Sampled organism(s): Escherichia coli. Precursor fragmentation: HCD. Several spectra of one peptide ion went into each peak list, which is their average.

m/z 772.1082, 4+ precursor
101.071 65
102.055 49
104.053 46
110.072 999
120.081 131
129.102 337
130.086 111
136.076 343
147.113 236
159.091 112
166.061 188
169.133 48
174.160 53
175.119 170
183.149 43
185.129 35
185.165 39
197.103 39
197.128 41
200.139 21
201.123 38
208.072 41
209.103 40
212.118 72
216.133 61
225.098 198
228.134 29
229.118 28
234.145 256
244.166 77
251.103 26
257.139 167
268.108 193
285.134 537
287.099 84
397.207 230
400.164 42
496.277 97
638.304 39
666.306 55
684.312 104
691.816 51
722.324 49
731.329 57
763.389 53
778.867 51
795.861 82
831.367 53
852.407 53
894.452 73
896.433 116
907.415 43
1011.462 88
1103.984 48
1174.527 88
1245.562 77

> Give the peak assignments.
101.071 is imm Q | 102.055 is imm E | 104.053 is imm M | 110.072 is imm H | 120.081 is imm F | 129.102 is y1-H2O | 130.086 is y1-NH3 | 136.076 is imm Y | 147.113 is y1 | 200.139 is internal NL-CO | 201.123 is internal EV-CO | 209.103 is internal HA | 216.133 is y2-H2O | 228.134 is internal NL | 229.118 is internal EV | 234.145 is y2 | 251.103 is internal YS | 257.139 is a2 | 285.134 is b2 | 287.099 is internal N(+0.98)GN | 397.207 is y3 | 400.164 is b3 | 496.277 is y4 | 666.306 is b12++ | 684.312 is b6 | 691.816 is y12++ | 731.329 is y19+++ | 795.861 is b14++ | 852.407 is b15++ | 894.452 is b8 | 896.433 is y8 | 1011.462 is y9 | 1174.527 is y10 | 1245.562 is y11

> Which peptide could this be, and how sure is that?
FHN(+0.98)GNLPLHENGMQIHAYN(+0.98)GDEVVYSK [strong, 95%]

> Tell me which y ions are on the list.
y1, y2, y3, y4, y8, y9, y10, y11, y12 and y19.

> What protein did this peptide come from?
L-serine dehydratase 1 (sdaA, P16095), residues 115 to 141.

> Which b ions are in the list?
b2, b3, b6, b8, b12, b14 and b15.